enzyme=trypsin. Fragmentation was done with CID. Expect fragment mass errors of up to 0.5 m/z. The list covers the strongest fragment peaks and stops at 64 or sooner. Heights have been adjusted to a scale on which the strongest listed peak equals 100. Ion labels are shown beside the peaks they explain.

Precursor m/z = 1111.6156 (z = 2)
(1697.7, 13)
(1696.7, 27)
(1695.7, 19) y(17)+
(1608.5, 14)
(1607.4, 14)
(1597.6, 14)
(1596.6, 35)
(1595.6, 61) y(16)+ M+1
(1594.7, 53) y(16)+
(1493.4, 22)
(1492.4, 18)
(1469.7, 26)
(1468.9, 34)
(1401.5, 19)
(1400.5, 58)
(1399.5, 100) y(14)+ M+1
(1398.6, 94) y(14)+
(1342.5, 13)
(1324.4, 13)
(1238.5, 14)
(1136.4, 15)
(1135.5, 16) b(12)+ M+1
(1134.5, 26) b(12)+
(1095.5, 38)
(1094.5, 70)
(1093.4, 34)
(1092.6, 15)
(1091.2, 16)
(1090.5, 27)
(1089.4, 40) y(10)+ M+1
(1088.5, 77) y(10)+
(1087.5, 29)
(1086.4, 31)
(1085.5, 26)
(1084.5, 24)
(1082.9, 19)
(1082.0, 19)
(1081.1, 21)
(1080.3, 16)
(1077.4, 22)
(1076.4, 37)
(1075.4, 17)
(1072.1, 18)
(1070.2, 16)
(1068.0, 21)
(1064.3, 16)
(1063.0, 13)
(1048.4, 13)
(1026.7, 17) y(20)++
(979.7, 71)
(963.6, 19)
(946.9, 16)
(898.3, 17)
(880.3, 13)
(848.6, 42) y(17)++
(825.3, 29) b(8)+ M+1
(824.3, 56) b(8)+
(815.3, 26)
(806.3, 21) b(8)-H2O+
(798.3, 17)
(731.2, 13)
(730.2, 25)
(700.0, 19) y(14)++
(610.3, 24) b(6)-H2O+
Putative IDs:
- VAGWITPVPGGVGPMTVAMLLR: possible
Measured neutral mass: 2221.217 Da